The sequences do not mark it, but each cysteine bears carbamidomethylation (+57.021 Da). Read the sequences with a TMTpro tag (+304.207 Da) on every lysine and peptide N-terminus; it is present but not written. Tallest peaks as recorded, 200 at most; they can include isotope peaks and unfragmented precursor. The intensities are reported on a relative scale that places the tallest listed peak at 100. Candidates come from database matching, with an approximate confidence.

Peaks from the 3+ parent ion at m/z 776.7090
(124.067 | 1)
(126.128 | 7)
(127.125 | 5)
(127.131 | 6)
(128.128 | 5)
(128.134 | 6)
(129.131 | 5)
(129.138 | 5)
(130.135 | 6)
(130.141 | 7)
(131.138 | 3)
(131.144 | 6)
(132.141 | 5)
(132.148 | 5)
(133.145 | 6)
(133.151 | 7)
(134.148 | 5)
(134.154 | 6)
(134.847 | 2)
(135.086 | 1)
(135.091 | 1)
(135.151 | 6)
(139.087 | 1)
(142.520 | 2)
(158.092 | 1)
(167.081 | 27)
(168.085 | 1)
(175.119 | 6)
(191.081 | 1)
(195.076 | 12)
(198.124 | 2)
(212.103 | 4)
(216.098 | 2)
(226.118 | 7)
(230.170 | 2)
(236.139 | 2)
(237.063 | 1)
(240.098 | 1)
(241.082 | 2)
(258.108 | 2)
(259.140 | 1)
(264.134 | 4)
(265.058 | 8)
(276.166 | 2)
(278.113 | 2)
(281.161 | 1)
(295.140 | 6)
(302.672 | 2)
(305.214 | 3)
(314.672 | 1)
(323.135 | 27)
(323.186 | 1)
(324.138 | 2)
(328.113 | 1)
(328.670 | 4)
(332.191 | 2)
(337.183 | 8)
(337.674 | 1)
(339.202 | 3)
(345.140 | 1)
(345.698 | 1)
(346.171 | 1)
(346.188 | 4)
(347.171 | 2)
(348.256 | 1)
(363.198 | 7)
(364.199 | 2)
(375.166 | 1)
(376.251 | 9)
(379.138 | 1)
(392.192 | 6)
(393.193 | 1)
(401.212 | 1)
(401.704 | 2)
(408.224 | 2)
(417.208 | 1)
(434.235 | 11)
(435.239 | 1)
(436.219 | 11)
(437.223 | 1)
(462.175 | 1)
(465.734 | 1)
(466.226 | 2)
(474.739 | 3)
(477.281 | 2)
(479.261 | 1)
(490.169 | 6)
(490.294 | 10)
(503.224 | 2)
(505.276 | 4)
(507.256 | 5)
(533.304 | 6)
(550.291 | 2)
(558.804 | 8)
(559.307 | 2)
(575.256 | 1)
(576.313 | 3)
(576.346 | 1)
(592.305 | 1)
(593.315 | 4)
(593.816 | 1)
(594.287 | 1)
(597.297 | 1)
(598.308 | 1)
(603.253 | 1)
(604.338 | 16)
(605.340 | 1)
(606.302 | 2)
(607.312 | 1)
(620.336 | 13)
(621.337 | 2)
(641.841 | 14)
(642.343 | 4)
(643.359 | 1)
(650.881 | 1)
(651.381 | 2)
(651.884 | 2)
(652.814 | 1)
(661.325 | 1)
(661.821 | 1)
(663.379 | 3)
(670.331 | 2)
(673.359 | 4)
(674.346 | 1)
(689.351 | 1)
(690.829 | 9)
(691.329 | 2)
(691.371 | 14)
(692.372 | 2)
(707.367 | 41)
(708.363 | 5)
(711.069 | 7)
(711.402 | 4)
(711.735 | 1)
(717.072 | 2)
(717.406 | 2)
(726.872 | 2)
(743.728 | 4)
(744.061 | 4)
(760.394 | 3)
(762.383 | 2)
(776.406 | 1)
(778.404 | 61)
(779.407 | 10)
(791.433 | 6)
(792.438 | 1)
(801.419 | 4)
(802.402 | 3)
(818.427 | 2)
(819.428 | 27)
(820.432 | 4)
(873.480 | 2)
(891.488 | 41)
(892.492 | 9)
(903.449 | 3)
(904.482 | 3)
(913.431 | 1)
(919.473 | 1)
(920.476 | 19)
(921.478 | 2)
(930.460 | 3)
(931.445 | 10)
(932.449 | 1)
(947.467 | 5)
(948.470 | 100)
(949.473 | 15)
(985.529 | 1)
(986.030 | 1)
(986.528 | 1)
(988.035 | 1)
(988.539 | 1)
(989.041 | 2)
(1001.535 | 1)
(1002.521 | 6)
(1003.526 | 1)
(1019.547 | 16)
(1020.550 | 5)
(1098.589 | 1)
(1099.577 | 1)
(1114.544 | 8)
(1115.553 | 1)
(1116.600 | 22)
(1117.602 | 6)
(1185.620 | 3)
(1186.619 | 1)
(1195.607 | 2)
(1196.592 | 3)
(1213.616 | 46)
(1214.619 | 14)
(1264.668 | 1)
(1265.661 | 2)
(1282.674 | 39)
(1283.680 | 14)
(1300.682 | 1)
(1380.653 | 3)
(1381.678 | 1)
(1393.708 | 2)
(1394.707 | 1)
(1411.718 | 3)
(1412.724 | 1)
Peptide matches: {"ANNSQEPS(+79.97)PQLASSVASTR": 0.99}
Mods: phosphorylation on S8; Calculated mass: 2327.1079 Da; Precursor error: -1.2 ppm; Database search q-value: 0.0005; From protein: PDZ and LIM domain protein 5 (PDLIM5, Q96HC4); Residues: 306-324; Observed mass: 2327.105 Da; Residues the ladder does not order: P7-S8
Fragment ions: 175.119 = y1, 276.166 = y2, 363.198 = y3, 434.235 = y4, 533.304 = y5, 620.336 = y6, 707.367 = y7, 778.404 = y8, 891.488 = y9, 1019.547 = y10, 1116.600 = y11, 558.804 = y11++, 1380.653 = y13, 690.829 = y13++, 376.251 = b1, 490.294 = b2, 604.338 = b3, 691.371 = b4, 819.428 = b5, 948.470 = b6, 158.092 = y1-NH3, 259.140 = y2-NH3, 346.171 = y3-NH3, 417.208 = y4-NH3, 689.351 = y7-H2O, 760.394 = y8-H2O, 873.480 = y9-H2O, 1001.535 = y10-H2O, 1002.521 = y10-NH3, 1098.589 = y11-H2O, 1099.577 = y11-NH3, 550.291 = y11-NH3++, 1185.620 = y12-H3PO4, 593.315 = y12-H3PO4++, 1282.674 = y13-H3PO4, 641.841 = y13-H3PO4++, 1411.718 = y14-H3PO4, 673.359 = b4-H2O, 674.346 = b4-NH3, 801.419 = b5-H2O, 802.402 = b5-NH3, 930.460 = b6-H2O, 931.445 = b6-NH3, 1114.544 = b8-H3PO4, 348.256 = a1, 576.346 = a3, 791.433 = a5, 920.476 = a6, 198.124 = int. PQ-CO, 216.098 = int. SQ, 226.118 = int. PQ, 237.063 = int. PS(+79.97)-CO, 240.098 = int. QE-H2O, 258.108 = int. QE, 265.058 = int. PS(+79.97), 339.202 = int. PQL, 345.140 = int. SQE, 490.169 = int. PS(+79.97)PQ, 603.253 = int. PS(+79.97)PQL, 305.214 = tag ion, 126.128 = reporter, 127.125 = reporter, 127.131 = reporter, 128.128 = reporter, 128.134 = reporter, 129.131 = reporter, 129.138 = reporter, 130.135 = reporter, 130.141 = reporter, 131.138 = reporter, 131.144 = reporter, 132.141 = reporter, 132.148 = reporter, 133.145 = reporter, 133.151 = reporter, 134.148 = reporter, 134.154 = reporter, 135.151 = reporter, 364.199 = y3 13C, 435.239 = y4 13C, 559.307 = y11++ 13C, 593.816 = y12-H3PO4++ 13C, 605.340 = b3 13C, 621.337 = y6 13C, 642.343 = y13-H3PO4++ 13C, 691.329 = y13++ 13C, 692.372 = b4 13C, 779.407 = y8 13C, 792.438 = a5 13C, 820.432 = b5 13C, 892.492 = y9 13C, 921.478 = a6 13C, 932.449 = b6-NH3 13C, 949.473 = b6 13C, 1003.526 = y10-NH3 13C, 1020.550 = y10 13C, 1115.553 = b8-H3PO4 13C, 1117.602 = y11 13C, 1186.619 = y12-H3PO4 13C, 1283.680 = y13-H3PO4 13C, 1412.724 = y14-H3PO4 13C

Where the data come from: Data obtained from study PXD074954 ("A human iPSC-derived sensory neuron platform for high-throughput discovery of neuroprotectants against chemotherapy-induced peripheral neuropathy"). The material is from Homo sapiens. SDS lysis, reduction/alkylation, methanol/chloroform precipitation, Lys-C/trypsin digestion, Fe-NTA phosphopeptide enrichment, TMTpro 18plex labelling, high-pH reversed-phase fractionation into 24 fractions, LC-MS/MS on Orbitrap Ascend. Sample details: run type: fraction series; extract: Fe-NTA phosphopeptide enrichment; fraction: 19. Digestion was done with trypsin. Measured on Orbitrap Ascend (HCD).